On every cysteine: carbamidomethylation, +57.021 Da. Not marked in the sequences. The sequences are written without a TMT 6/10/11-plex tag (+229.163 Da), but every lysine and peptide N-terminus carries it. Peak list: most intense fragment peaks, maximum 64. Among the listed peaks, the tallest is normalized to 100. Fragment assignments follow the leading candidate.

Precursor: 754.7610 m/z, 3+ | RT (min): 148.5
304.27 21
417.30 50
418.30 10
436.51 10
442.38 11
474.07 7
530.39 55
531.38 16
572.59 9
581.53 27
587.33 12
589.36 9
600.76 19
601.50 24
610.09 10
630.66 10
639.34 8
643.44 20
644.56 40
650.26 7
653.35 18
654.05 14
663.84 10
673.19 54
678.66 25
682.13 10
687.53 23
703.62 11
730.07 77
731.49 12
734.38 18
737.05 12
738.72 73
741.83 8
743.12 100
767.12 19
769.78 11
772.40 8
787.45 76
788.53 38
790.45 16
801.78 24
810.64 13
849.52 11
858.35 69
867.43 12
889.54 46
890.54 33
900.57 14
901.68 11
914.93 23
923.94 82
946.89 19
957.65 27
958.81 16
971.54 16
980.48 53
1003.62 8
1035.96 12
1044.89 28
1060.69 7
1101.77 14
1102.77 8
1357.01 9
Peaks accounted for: 304.27 is y2; 417.30 is y3; 418.30 is y3 13C; 442.38 is b2; 474.07 is b7++; 530.39 is y4; 531.38 is y4 13C; 572.59 is b10-H2O++; 581.53 is b10++; 589.36 is b3; 610.09 is b11++; 630.66 is y13++; 643.44 is y5; 644.56 is b12-H2O++; 653.35 is b12++; 673.19 is b13-H2O++; 682.13 is b13++; 687.53 is y15++; 703.62 is b4; 737.05 is y16++; 738.72 is b14++; 767.12 is b15++; 787.45 is y7; 788.53 is y7 13C; 790.45 is b5; 810.64 is b16++; 889.54 is b6; 890.54 is b6 13C; 900.57 is y8; 923.94 is b18++; 957.65 is y9; 958.81 is y9 13C; 980.48 is b19++; 1003.62 is b8; 1044.89 is b20++; 1060.69 is b9; 1101.77 is y11; 1102.77 is y11 13C
Peptide: LVFNSVGGGTGSGLGSLLLER
ID confidence: confident
Modifications: only the fixed ones
Calculated mass: 2261.2582 Da
Mass error: +1.3 ppm
Explained intensity: 64%
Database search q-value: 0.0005
Source protein: Tubulin alpha chain (PAPYR_3322, A0ABQ8UMB2)
Measured neutral mass: 2261.261 Da
Stretches of unproven order: L1-V2

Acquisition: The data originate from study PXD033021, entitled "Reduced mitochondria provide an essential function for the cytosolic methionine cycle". The sample was taken from Paratrimastix pyriformis. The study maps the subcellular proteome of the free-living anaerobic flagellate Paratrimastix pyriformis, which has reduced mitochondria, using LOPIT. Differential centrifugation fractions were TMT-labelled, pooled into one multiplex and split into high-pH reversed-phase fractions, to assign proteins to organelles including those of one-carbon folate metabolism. Sample conditions: material: cells; tmt channels: differential centrifugation subcellular fractions (LOPIT). Proteins were proteolysed with trypsin. Data were collected with CID fragmentation on Orbitrap Fusion. The fragment scans are low resolution (about ±0.5 m/z).